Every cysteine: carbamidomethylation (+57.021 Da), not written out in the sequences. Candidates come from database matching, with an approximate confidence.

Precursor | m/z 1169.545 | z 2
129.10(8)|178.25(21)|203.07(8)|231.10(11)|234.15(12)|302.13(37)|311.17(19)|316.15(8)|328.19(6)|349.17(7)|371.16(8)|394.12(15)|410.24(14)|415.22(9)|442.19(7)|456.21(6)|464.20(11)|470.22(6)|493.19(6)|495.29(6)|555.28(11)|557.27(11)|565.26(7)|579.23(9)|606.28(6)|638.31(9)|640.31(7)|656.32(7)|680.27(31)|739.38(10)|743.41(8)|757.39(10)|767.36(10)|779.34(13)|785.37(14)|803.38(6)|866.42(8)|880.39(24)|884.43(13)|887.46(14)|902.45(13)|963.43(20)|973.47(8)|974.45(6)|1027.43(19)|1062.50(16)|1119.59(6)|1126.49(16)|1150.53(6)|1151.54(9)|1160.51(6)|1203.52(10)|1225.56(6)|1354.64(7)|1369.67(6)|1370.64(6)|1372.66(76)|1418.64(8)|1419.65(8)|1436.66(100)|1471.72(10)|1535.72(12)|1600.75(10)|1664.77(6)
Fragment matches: nothing assigned
Proposed peptide: no peptide assigned
Neutral mass: 2337.075 Da

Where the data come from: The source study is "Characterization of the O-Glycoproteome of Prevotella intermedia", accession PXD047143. The specimen is from Prevotella intermedia ATCC 25611 = DSM 20706. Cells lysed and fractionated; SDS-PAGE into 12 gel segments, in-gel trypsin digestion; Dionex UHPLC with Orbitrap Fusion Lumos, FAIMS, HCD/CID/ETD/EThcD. Conditions of this sample: strain: ATCC 25611. The protease used was trypsin. The mass spectrometer used for acquisition was Orbitrap Fusion Lumos.